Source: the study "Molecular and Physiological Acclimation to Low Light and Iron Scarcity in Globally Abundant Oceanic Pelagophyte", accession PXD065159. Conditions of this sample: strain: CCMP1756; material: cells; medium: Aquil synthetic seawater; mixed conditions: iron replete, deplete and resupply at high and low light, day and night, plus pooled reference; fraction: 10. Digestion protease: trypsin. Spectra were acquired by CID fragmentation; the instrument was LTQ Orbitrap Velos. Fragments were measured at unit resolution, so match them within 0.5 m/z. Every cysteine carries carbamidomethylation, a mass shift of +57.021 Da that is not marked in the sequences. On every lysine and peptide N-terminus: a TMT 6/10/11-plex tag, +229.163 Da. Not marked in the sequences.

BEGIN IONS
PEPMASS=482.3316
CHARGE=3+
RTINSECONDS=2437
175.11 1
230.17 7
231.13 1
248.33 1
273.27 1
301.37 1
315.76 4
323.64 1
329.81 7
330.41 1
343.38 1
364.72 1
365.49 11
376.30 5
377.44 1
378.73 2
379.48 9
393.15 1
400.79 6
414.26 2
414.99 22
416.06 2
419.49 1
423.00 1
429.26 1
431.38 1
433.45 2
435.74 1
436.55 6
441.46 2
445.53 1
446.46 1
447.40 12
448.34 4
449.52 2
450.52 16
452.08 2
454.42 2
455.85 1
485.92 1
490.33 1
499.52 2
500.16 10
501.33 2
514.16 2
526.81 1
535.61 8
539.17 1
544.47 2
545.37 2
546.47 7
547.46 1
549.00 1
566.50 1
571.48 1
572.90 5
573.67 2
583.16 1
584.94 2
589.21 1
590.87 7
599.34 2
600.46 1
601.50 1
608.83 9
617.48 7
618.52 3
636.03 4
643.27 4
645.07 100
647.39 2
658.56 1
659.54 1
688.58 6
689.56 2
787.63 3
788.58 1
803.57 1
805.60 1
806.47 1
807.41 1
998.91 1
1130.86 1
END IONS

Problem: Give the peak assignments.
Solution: [(329.81, "b2(2+)"), (376.30, "y1"), (377.44, "y1 M+1"), (379.48, "b3(2+)"), (414.99, "b4(2+)"), (447.40, "y2"), (448.34, "y2 M+1"), (450.52, "b5(2+)"), (500.16, "b6(2+)"), (535.61, "b7(2+)"), (546.47, "y3"), (547.46, "y3 M+1"), (572.90, "y7(2+)"), (617.48, "y4"), (618.52, "y4 M+1"), (688.58, "y5"), (689.56, "y5 M+1"), (787.63, "y6"), (788.58, "y6 M+1")]

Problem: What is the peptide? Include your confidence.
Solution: AKVAAVAK
ID confidence: very strong
Alternative assignments: none

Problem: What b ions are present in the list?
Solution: b2, b3, b4, b5, b6 and b7.

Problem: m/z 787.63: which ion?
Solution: The ion at m/z 787.63 is y6, corresponding to the last 6 residues (VAAVAK), charge 1+.